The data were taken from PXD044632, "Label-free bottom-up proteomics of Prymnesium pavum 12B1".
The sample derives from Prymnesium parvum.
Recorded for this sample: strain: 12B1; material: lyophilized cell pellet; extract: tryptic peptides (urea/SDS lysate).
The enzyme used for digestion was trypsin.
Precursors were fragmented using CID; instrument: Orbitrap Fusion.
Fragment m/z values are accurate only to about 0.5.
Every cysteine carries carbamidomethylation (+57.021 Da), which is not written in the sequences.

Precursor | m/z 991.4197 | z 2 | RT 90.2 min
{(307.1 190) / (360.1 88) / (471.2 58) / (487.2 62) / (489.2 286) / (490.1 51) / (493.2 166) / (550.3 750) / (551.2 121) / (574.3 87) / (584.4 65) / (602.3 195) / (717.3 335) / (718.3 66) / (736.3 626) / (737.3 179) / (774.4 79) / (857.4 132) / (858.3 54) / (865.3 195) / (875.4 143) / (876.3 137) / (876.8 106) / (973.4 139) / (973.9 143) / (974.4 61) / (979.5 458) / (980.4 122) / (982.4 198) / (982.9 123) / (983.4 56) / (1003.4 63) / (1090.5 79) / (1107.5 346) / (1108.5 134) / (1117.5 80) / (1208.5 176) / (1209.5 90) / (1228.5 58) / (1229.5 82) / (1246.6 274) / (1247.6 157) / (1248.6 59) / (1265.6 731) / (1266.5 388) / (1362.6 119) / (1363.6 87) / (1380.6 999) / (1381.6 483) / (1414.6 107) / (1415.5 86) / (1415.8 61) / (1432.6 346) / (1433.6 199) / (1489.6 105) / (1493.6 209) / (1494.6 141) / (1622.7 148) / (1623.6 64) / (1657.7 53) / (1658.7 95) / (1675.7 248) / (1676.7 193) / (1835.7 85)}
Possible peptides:
#1 MVEEIDGTQNEWGWCK 0.99
Molecular formula: C85H124N22O29S2
Mass error: -4.9 ppm
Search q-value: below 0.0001
Protein match: phosphopyruvate hydratase (AB1Y20_011702, A0AB34IJ96)
Species: Prymnesium parvum
Order not fixed by the main ion series: M1-E3
Identified fragments: 307.1 y2, 493.2 y3, 550.3 y4, 736.3 y5, 865.3 y6, 979.5 y7, 1107.5 y8, 1208.5 y9, 1265.6 y10, 1380.6 y11, 1493.6 y12, 1622.7 y13, 360.1 b3, 489.2 b4, 602.3 b5, 717.3 b6, 774.4 b7, 875.4 b8, 1003.4 b9, 1117.5 b10, 1246.6 b11, 1432.6 b12, 1489.6 b13, 1675.7 b14, 1835.7 b15, 1090.5 y8-NH3, 1362.6 y11-H2O, 471.2 b4-H2O, 584.4 b5-H2O, 857.4 b8-H2O, 1228.5 b11-H2O, 1229.5 b11-NH3, 1414.6 b12-H2O, 1657.7 b14-H2O, 1658.7 b14-NH3, 574.3 a5, 982.4 p-H2O++, 490.1 b4 M+1, 551.2 y4 M+1, 737.3 y5 M+1, 858.3 b8-H2O M+1, 980.4 y7 M+1, 1108.5 y8 M+1, 1209.5 y9 M+1, 1266.5 y10 M+1, 1381.6 y11 M+1, 1415.5 b12-H2O M+1, 1433.6 b12 M+1, 1494.6 y12 M+1, 1623.6 y13 M+1, 1676.7 b14 M+1